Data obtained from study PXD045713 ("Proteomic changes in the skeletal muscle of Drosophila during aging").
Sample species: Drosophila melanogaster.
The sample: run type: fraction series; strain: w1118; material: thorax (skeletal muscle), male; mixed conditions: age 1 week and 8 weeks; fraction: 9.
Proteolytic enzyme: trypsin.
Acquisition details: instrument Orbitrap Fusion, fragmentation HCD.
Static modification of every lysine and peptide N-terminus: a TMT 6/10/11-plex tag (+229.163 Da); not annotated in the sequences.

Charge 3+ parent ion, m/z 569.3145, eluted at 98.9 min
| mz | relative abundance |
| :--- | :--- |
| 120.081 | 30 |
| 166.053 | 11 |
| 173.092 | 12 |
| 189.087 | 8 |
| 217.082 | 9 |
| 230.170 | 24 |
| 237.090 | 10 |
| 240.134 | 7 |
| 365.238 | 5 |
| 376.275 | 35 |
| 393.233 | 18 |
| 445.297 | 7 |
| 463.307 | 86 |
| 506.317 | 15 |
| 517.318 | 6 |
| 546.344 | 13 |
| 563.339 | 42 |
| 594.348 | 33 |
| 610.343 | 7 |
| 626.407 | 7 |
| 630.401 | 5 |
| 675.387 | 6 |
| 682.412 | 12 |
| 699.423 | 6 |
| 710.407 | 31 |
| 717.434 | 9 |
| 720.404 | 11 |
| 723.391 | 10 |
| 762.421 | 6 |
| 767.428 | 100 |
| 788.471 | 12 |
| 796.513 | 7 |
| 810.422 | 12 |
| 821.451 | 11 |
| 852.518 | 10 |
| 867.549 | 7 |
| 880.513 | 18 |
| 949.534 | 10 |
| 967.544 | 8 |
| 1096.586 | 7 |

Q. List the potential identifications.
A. YIGFGLSEM[+15.9949]SK (0.99)

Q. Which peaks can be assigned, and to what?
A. 767.428 (b5); 463.307 (y2); 563.339 (b3); 376.275 (y1); 710.407 (b4); 120.081 (imm F); 230.170 (intact tag); 393.233 (b1); 880.513 (b6); 506.317 (b2); 546.344 (y3-CH4SO); 682.412 (a4); 949.534 (b7-H2O); 852.518 (a6); 217.082 (int. SE); 967.544 (b7); 189.087 (int. SE-CO); 445.297 (y2-H2O); 1096.586 (b8); 610.343 (y3); 762.421 (y5-CH4SO); 675.387 (y4-CH4SO); 365.238 (a1)